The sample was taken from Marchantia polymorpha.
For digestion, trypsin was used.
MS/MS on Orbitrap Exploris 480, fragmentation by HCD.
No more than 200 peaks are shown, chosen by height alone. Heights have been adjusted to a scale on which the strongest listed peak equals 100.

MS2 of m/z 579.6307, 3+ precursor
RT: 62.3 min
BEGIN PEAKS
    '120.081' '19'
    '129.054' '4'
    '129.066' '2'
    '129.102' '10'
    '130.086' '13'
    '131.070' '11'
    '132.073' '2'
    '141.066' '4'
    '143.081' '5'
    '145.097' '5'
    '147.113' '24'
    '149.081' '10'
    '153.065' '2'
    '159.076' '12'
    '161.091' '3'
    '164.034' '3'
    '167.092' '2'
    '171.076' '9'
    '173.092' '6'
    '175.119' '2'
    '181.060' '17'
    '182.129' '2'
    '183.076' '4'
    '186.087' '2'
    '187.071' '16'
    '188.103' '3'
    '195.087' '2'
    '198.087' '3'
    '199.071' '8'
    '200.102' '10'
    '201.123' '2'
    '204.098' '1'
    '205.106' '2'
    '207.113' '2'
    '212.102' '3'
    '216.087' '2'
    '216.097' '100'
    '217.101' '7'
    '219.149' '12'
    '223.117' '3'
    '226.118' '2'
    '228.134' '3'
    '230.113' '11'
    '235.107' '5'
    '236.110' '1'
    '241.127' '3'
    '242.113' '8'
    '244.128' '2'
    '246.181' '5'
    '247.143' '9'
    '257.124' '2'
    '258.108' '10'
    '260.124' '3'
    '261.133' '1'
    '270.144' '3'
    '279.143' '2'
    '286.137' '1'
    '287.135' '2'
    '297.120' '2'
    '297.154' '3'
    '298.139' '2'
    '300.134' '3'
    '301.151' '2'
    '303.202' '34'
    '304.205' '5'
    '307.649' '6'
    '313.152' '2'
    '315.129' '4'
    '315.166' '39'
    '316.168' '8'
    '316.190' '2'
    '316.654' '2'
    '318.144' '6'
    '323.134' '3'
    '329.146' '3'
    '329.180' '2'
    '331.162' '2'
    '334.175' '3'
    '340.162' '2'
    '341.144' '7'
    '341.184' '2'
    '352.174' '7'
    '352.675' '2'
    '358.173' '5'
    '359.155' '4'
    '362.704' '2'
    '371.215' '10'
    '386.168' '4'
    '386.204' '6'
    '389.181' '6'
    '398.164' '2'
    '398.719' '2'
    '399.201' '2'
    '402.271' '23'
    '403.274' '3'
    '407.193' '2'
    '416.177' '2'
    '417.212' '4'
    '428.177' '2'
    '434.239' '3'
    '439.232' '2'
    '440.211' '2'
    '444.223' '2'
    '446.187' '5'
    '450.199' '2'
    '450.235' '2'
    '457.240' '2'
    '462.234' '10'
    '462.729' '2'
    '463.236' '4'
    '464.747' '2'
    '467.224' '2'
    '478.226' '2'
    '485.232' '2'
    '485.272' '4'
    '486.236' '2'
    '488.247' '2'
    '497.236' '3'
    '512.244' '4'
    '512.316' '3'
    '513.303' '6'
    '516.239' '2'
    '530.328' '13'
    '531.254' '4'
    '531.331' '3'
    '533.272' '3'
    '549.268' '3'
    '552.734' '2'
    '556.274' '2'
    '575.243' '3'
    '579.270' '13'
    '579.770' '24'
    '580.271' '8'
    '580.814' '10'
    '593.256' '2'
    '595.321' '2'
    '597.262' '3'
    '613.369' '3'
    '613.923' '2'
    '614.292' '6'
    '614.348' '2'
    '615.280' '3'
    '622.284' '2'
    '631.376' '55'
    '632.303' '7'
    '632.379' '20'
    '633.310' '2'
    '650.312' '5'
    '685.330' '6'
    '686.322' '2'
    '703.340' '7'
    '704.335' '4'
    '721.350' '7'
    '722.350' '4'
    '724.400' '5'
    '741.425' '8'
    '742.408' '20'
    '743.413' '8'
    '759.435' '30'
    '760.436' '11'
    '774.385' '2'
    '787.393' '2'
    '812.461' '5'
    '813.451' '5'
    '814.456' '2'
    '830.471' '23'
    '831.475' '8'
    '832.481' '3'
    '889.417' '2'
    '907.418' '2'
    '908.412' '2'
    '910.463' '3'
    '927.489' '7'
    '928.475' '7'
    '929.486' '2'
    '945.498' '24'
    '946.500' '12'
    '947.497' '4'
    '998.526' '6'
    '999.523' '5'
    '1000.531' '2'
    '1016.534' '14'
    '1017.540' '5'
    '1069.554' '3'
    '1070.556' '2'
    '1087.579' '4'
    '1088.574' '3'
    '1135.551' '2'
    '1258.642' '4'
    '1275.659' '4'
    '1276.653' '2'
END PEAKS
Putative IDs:
#1 SQVFSTAADAQTQVGVK (prob. 0.99)
PTMs: none
Elemental formula: C74H121N21O27
Theoretical neutral mass: 1735.8741 Da
Matched intensity: 73%
Protein match: Uncharacterized protein (AXG93_1962s1700, A0A176WF98)
Residues whose order the peaks leave open: S1-Q2
Matched peaks:
ion	m/z
y1	147.113
y2	246.181
y3	303.202
y4	402.271
y5	530.328
y6	631.376
y6++	316.190
y7	759.435
y8	830.471
y9	945.498
y10	1016.534
y11	1087.579
y13	1275.659
b2	216.097
b3	315.166
b4	462.234
b5	549.268
b6	650.312
b7	721.350
b9	907.418
y1-H2O	129.102
y1-NH3	130.086
y5-NH3	513.303
y6-H2O	613.369
y6-NH3	614.348
y7-H2O	741.425
y7-NH3	742.408
y7-H2O++	371.215
y8-H2O	812.461
y8-NH3	813.451
y9-H2O	927.489
y9-NH3	928.475
y10-H2O	998.526
y11-H2O	1069.554
b2-H2O	198.087
b2-NH3	199.071
b3-H2O	297.154
b3-NH3	298.139
b4-H2O	444.223
b5-H2O	531.254
b6-H2O	632.303
b7-H2O	703.340
a2	188.103
a4	434.239
int(AA)	143.081
int(TA-CO)	145.097
int(AD-CO)	159.076
int(TA)	173.092
int(AD)	187.071
int(AQ)	200.102
int(FS-CO)	207.113
int(QT-H2O)	212.102
int(VF-CO)	219.149
int(TAA-H2O)	226.118
int(QV)	228.134
int(QT)	230.113
int(FS)	235.107
int(STA-H2O)	242.113
int(TAA)	244.128
int(VF)	247.143
int(AAD)	258.108
int(STA)	260.124
int(AQT)	301.151
int(DAQ)	315.129
int(AADA)	329.146
int(TQV)	329.180
int(STAA)	331.162
int(VFS)	334.175
int(QTQ-H2O)	340.162
int(QTQ)	358.173
int(TAAD)	359.155
int(ADAQ)	386.168
int(TQVG)	386.204
int(FSTA)	407.193
int(DAQT)	416.177
int(QTQV)	457.240
immonium F	120.081
b2 iso1	217.101
int(FS) iso1	236.110
y3 iso1	304.205
b3 iso1	316.168
y4 iso1	403.274
b4 iso1	463.236
y5 iso1	531.331
y6 iso1	632.379
b6-H2O iso1	633.310
b7 iso1	722.350
y7-NH3 iso1	743.413
y7 iso1	760.436
y8-NH3 iso1	814.456
y8 iso1	831.475
y8 iso2	832.481
y9-NH3 iso1	929.486
y9 iso1	946.500
y9 iso2	947.497
y10-H2O iso1	999.523
y10-H2O iso2	1000.531
y10 iso1	1017.540
y11-H2O iso1	1070.556
y11 iso1	1088.574
y13 iso1	1276.653